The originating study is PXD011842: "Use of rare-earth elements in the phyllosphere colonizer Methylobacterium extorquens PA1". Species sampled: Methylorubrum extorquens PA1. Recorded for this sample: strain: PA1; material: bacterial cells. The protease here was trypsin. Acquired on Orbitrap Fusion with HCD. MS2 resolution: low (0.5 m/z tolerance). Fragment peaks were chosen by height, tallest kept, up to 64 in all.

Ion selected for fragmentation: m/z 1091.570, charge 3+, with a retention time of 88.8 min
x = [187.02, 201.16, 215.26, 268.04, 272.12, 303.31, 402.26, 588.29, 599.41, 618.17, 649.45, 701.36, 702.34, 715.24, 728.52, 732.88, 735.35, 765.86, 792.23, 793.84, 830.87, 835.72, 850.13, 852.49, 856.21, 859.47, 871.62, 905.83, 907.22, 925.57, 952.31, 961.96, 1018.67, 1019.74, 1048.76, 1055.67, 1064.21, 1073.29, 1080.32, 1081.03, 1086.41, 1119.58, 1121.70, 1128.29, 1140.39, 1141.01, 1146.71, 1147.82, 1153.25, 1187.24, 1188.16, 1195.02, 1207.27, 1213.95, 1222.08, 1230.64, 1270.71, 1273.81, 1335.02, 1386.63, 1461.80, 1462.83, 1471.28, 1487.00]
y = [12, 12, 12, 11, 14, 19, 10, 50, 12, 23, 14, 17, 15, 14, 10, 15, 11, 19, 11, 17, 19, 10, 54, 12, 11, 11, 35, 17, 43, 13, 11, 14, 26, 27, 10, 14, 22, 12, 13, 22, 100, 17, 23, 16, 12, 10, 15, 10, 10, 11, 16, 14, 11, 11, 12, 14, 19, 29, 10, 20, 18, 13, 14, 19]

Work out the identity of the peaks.
* 303.31 = y3+
* 402.26 = y4+
* 588.29 = y6+
* 701.36 = y7+
* 871.62 = y9+
* 1018.67 = y10+
* 1146.71 = y11+
* 1461.80 = y14+
* 1273.81 = y22++
* 599.41 = b6+
* 1270.71 = b11+
* 850.13 = b14++
* 1064.21 = b18++
* 1128.29 = b19++
* 1147.82 = y11+ isotope
* 1462.83 = y14+ isotope

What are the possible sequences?
LTVDAVKEREEWELLNNSQFGLLGEVAGR, 0.99

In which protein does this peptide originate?
Cyclic nucleotide-binding protein (BK022_21830, A0A1S1P1D7), residues 272 to 300; the same sequence is also encoded elsewhere (other genes: 1).

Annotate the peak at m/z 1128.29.
For m/z 1128.29, the assignment is b19++: the first 19 residues (LTVDAVKEREEWELLNNSQ), charge 2+.